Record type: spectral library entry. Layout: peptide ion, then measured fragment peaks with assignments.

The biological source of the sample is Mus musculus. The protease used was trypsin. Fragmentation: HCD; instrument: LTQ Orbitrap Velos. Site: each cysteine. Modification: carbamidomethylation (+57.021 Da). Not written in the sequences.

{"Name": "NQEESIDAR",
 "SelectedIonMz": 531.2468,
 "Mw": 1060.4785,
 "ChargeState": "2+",
 "ms2": [[102.055, 8, "imm E"], [115.051, 8], [129.103, 10], [132.077, 36], [134.993, 7], [147.113, 12], [158.093, 9, "y1-NH3+"], [160.043, 7], [175.119, 55, "y1+"], [176.020, 7], [184.072, 6], [186.124, 10], [192.015, 6], [199.181, 7], [201.124, 6, "int. SI"], [204.135, 21], [209.056, 15], [210.025, 7], [215.139, 7], [226.082, 28, "b2-NH3+"], [229.117, 14, "int. ID"], [243.110, 19, "b2+"], [246.156, 100, "y2+"], [269.125, 7], [286.176, 13], [287.135, 13], [296.087, 9], [303.201, 10], [317.218, 11], [337.114, 7], [338.099, 6], [361.183, 20, "y3+"], [474.269, 7, "y4+"], [513.305, 9], [561.300, 29, "y5+"], [672.333, 8, "y6-H2O+"], [690.342, 32, "y6+"], [801.377, 8, "y7-H2O+"], [819.384, 46, "y7+"], [957.431, 9]]}
Est. probability: 99%